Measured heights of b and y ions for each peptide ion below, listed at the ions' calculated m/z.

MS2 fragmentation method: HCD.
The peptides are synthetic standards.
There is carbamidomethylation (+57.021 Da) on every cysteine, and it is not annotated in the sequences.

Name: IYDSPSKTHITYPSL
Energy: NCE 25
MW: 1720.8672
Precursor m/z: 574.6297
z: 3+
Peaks
110.0706/1 Imm-H
132.1019/77 y1
219.1339/17 y2
277.1547/30 b2
316.1867/45 y3
392.1816/15 b3
479.2137/8 b4
515.2536/9 b9^2+
571.7957/15 b10^2+
576.2664/1 b5
580.2977/1 y5
622.3195/49 b11^2+
665.8537/5 y12^2+
703.8512/100 b12^2+
723.3672/23 y13^2+
752.3776/14 b13^2+
791.3934/1 b7
795.8936/80 b14^2+
804.8989/14 y14^2+
892.4411/1 b8
1029.5000/7 b9
1142.5841/11 b10
1243.6317/5 b11
1406.6951/1 b12
//

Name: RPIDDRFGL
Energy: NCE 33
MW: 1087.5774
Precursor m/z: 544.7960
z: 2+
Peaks
132.1019/18 y1
189.1234/21 y2
254.1611/4 b2
336.1918/6 y3
367.2452/10 b3
377.2037/28 b6^2+
450.7379/2 b7^2+
466.7455/18 y8^2+
479.2487/17 b8^2+
482.2722/76 b4
492.2929/42 y4
597.2991/36 b5
607.3198/100 y5
722.3468/21 y6
835.4308/11 y7
932.4836/79 y8
//

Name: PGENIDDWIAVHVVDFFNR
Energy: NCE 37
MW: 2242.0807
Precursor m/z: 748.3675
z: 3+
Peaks
155.0815/34 b2
175.1190/40 y1
284.1241/26 b3
517.2643/36 y8^2+
583.2987/86 y4
602.3171/16 y10^2+
698.3256/27 y5
797.3940/100 y6
896.4625/90 y7
927.3843/31 b8
1033.5214/100 y8
1132.5898/29 y9
1203.6270/38 y10
1316.7109/14 y11
//

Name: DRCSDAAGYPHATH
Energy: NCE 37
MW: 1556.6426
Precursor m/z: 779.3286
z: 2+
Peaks
156.0768/100 y1
257.1244/40 y2
272.1353/7 b2
328.1616/27 y3
417.1640/9 b8^2+
465.2205/5 y4
498.6956/8 b9^2+
519.1980/7 b4
547.2220/4 b10^2+
562.2732/24 y5
615.7515/34 b11^2+
634.2250/38 b5
651.2700/10 b12^2+
705.2621/6 b6
776.2992/10 b7
833.3206/62 b8
996.3840/95 b9
1093.4368/6 b10
1230.4956/10 b11
//

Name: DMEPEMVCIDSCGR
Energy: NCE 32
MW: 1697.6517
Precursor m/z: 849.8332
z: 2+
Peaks
175.1190/8 y1
232.1404/5 y2
247.0747/28 b2
376.1173/11 b3
392.1711/4 y3
434.1760/2 y7^2+
473.1701/5 b4
479.2031/36 y4
594.2300/27 y5
602.2126/3 b5
662.2781/37 y11^2+
707.3141/20 y6
733.2531/3 b6
867.3447/100 y7
966.4131/54 y8
1097.4536/42 y9
1226.4962/14 y10
1323.5490/64 y11
1452.5916/3 y12
//

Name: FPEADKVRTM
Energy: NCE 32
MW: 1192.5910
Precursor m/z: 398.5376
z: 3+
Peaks
150.0583/5 y1
245.1284/5 b2
251.1060/4 y2
253.6414/1 y4^2+
317.6889/12 y5^2+
374.1711/2 b3
375.2024/8 y6^2+
407.2071/34 y3
410.7209/18 y7^2+
475.2422/32 y8^2+
506.2755/59 y4
523.7686/100 y9^2+
634.3705/50 y5
749.3975/36 y6
820.4346/87 y7
949.4772/55 y8
//

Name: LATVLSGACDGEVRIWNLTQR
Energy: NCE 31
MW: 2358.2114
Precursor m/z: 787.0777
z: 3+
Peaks
175.1190/6 y1
185.1284/13 b2
286.1761/17 b3
303.1775/1 y2
385.2445/9 b4
404.2252/1 y3
498.3286/1 b5
543.8120/1 y8^2+
593.3462/8 y9^2+
631.3522/1 y5
686.3782/36 y11^2+
743.8917/4 y12^2+
817.4315/2 y6
823.9070/9 y13^2+
859.4256/10 y14^2+
887.9363/45 y15^2+
930.5156/2 y7
931.4523/100 y16^2+
987.9943/71 y17^2+
988.4768/70 b10
1029.0278/1 b19^2+
1037.5286/12 y18^2+
1088.0524/13 y19^2+
1123.5709/4 y20^2+
//